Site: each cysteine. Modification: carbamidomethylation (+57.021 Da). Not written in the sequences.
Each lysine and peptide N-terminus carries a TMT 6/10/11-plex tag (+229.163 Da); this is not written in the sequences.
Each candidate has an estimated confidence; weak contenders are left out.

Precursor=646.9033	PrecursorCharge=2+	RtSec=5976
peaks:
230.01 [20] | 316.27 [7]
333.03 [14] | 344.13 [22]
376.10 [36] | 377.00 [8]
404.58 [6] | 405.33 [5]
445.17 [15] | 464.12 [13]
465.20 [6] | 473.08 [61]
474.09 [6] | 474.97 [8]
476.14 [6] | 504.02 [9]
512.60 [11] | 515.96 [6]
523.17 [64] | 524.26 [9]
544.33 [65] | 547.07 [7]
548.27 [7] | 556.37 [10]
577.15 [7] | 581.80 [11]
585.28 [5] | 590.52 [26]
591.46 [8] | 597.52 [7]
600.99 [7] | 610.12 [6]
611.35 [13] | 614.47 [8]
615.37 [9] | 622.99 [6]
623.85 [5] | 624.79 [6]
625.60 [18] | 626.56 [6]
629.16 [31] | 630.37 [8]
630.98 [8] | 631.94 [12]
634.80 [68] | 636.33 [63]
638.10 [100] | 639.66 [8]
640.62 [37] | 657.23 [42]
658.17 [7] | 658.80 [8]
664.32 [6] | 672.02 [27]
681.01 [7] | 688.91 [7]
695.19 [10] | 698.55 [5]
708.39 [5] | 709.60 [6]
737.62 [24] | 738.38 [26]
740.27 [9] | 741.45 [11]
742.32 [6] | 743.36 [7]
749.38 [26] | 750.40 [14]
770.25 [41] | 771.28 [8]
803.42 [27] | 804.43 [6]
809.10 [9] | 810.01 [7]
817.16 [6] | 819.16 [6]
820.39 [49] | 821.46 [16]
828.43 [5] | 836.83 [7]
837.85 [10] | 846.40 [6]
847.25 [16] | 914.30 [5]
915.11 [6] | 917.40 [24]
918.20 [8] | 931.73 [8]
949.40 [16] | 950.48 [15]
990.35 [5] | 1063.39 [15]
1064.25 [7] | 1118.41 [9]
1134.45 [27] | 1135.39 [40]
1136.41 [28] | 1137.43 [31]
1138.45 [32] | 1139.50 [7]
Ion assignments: 376.10 (y1) | 523.17 (y2) | 636.33 (y3) | 749.38 (y4) | 820.39 (y5) | 949.40 (y6) | 344.13 (b1) | 473.08 (b2) | 544.33 (b3) | 657.23 (b4) | 770.25 (b5) | 917.40 (b6) | 803.42 (y5-17) | 445.17 (a2) | 638.10 (p-18(2+)) | 377.00 (y1 M+1) | 474.09 (b2 M+1) | 524.26 (y2 M+1) | 658.17 (b4 M+1) | 750.40 (y4 M+1) | 771.28 (b5 M+1) | 804.43 (y5-17 M+1) | 821.46 (y5 M+1)
Sequence: NEAIIFK [0.99]
Modified residues: only the fixed ones | Monoisotopic mass: 1291.7906 Da | Precursor mass error: +1.1 ppm | Matched intensity: 44% | Observed mass: 1291.792 Da | Residues the ladder does not order: none

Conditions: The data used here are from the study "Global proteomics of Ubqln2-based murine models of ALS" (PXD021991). The study covers Homo sapiens and Mus musculus. Conditions of this sample: material: hippocampus; tmt channels: Ubqln2 knockout and wild type littermates mixed; method: TMT10-plex SPS-MS3, Orbitrap Fusion; fraction: 10. Proteins were cut into peptides with trypsin. Acquired with CID fragmentation. Fragments were measured at unit resolution, so match them within 0.5 m/z.